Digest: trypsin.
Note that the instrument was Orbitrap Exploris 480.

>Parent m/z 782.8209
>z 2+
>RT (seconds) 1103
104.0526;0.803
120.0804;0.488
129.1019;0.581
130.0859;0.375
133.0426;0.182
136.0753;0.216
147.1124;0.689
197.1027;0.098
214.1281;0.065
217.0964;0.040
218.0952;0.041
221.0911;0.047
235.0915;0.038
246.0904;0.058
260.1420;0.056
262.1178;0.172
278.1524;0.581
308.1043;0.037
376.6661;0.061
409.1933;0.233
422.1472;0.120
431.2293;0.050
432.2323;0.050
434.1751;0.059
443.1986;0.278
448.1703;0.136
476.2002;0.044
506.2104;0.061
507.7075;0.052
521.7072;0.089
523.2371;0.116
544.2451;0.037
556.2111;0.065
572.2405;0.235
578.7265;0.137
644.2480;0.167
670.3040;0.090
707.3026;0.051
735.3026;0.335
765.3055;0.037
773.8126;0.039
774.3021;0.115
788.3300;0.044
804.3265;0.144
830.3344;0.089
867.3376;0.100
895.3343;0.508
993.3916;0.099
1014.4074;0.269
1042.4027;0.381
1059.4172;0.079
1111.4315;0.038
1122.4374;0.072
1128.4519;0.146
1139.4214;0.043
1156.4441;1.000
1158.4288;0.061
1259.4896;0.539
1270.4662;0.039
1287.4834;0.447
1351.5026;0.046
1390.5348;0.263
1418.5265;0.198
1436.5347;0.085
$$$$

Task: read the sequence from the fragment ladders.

The 2+ precursor ion, m/z 782.8209, has neutral mass 1563.627 Da.

y ions read from the C-terminal end; the starting point is water plus a proton (19.018):
y1 147.1124: +128.0946 = K
y2 278.1524: +131.0400 = M
y3 409.1933: +131.0409 = M
y4 523.2371: +114.0438 = N
y5 670.3040: +147.0669 = F
y6 830.3344: +160.0304 = C(+57.02)
y7 993.3916: +163.0572 = Y
y8 1122.4374: +129.0458 = E
y10 1351.5026: +229.0652 = a gap (could be D + N, in either order)
Between the last y ion and the whole peptide (MH+): 213.13 = a gap (could be G + R, in either order)

From a start of one proton (1.007), the b ions read from the N-terminal end:
b2 214.1281: +213.1208 = a gap (could be G + R, or N + V, in either order)
b4 443.1986: +229.0705 = a gap (could be D + N, in either order)
b5 572.2405: +129.0419 = E
b6 735.3026: +163.0621 = Y
b7 895.3343: +160.0317 = C(+57.02)
b8 1042.4027: +147.0684 = F
b9 1156.4441: +114.0414 = N
b10 1287.4834: +131.0393 = M
b11 1418.5265: +131.0431 = M
Beyond the last b ion, up to the whole peptide (MH+, less water): 128.10 = K

From these steps alone: <gap 213.1208><gap 229.0705>EYC(+57.02)FNMMK.

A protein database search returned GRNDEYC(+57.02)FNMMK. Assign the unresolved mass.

Gap 213.1208 -> GR (213.123)
Gap 229.0705 -> ND (229.070)
Its calculated mass is 1563.627 Da, and the precursor gives 1563.627.

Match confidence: 0.99
Annotated peaks:
m/z 147.1124: y1
m/z 278.1524: y2
m/z 409.1933: y3
m/z 523.2371: y4
m/z 670.3040: y5
m/z 830.3344: y6
m/z 993.3916: y7
m/z 1122.4374: y8
m/z 1351.5026: y10
m/z 214.1281: b2
m/z 443.1986: b4
m/z 572.2405: b5
m/z 735.3026: b6
m/z 895.3343: b7
m/z 448.1703: b7++
m/z 1042.4027: b8
m/z 521.7072: b8++
m/z 1156.4441: b9
m/z 578.7265: b9++
m/z 1287.4834: b10
m/z 644.2480: b10++
m/z 1418.5265: b11
m/z 129.1019: y1-H2O
m/z 130.0859: y1-NH3
m/z 260.1420: y2-H2O
m/z 506.2104: y4-NH3
m/z 197.1027: b2-NH3
m/z 1139.4214: b9-NH3
m/z 1270.4662: b10-NH3
m/z 544.2451: a5
m/z 867.3376: a7
m/z 1014.4074: a8
m/z 1128.4519: a9
m/z 1259.4896: a10
m/z 1390.5348: a11
m/z 773.8126: p-H2O++
m/z 774.3021: p-NH3++
m/z 218.0952: internal NM-CO
m/z 246.0904: internal NM
m/z 262.1178: internal FN
m/z 308.1043: internal C(+57.02)F
m/z 422.1472: internal C(+57.02)FN
m/z 104.0526: imm. M
m/z 120.0804: imm. F
m/z 133.0426: imm. C(cam)
m/z 136.0753: imm. Y